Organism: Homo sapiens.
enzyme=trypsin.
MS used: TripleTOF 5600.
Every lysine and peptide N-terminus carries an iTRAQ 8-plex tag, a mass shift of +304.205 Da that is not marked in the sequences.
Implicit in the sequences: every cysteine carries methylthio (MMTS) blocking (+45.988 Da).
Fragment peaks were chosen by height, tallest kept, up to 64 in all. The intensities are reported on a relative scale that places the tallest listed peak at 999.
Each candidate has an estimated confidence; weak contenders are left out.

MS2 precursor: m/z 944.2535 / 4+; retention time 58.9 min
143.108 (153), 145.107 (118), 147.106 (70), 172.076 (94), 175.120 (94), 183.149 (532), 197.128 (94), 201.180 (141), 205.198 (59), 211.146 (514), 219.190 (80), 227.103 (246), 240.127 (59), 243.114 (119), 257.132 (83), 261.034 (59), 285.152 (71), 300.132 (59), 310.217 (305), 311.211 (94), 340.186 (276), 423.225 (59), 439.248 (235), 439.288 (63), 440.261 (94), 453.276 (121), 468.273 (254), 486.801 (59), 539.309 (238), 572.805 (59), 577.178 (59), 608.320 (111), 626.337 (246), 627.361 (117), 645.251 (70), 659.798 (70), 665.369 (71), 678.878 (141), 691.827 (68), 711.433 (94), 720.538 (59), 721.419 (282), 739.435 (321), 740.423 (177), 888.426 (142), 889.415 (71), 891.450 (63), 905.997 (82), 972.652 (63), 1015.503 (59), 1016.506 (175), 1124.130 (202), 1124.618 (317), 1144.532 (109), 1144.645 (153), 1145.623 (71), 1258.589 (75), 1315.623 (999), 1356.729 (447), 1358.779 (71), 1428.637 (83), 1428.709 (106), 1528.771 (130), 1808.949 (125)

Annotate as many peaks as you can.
{"175.12": "y1", "486.80": "y5++", "1144.65": "y7", "1356.73": "y9", "678.88": "y9++", "1808.95": "y13", "1124.13": "y17++", "468.27": "b1", "539.31": "b2", "626.34": "b3", "739.44": "b4", "888.43": "b5", "1016.51": "b6", "1144.53": "b7", "1258.59": "b8", "1315.62": "b9", "1428.71": "b10", "721.42": "b4-H2O", "711.43": "a4", "300.13": "int QNG", "340.19": "int PEI", "453.28": "int PEIL"}

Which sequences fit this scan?
YASICQQNGIVPIVEPEILPDGDHDLKR
Chance of being right: 0.99

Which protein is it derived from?
Fructose-bisphosphate aldolase C (ALDOC, P09972), residues 174 to 201; number of other genes with the same peptide: 1.